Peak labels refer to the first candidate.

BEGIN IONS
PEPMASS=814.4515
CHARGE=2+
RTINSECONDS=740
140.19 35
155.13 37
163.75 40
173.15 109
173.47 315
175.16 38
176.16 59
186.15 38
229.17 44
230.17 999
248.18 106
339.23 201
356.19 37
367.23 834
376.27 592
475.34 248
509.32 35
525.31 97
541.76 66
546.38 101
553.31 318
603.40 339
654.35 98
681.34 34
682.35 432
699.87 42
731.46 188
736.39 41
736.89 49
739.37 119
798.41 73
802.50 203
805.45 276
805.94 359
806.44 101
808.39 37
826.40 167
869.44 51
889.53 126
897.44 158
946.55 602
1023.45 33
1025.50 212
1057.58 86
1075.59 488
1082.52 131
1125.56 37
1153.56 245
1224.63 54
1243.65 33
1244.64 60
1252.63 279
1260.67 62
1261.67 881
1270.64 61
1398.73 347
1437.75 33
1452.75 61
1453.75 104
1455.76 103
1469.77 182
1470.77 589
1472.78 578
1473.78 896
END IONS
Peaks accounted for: whole tag at 230.17, a1 at 339.23, int. QGAV at 356.19, b1 at 367.23, y1 at 376.27, y2 at 475.34, a2 at 525.31, b8²⁺ at 541.76, y3 at 546.38, b2 at 553.31, y4 at 603.40, a3 at 654.35, b3 at 682.35, y5 at 731.46, b4 at 739.37, a5 at 798.41, y6 at 802.50, precursor-H2O²⁺ at 805.45, precursor-H2O²⁺ 13C at 805.94, b5-H2O at 808.39, b5 at 826.40, a6 at 869.44, y7 at 889.53, b6 at 897.44, y8 at 946.55, b7 at 1025.50, y9-H2O at 1057.58, y9 at 1075.59, b8 at 1082.52, a9 at 1125.56, b9 at 1153.56, a10 at 1224.63, y10-NH3 at 1244.64, b10 at 1252.63, y10 at 1261.67
Putative peptide: (tmt)-HWEGSAQGAVK(tmt) (99%)
Monoisotopic mass: 1626.8884 Da; Precursor mass error: +0.0 ppm; Explained intensity: 69%; Bond coverage: 10 of 10; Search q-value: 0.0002; Protein's organism: Chaetomium thermophilum; Precursor neutral mass: 1626.888 Da; Residues whose order the peaks leave open: none

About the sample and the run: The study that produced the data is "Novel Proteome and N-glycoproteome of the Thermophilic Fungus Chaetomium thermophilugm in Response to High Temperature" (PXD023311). Species of origin: Thermochaetoides thermophila. Experimental condition: strain: CGMCC 3.17990; material: mycelium; medium: CCM medium; time: 3 days growth; temperature: 30, 50 and 55 °C mixed in one TMT set; fraction: 3. Proteins were proteolysed with trypsin. How were the spectra acquired? On Q Exactive Plus, using HCD.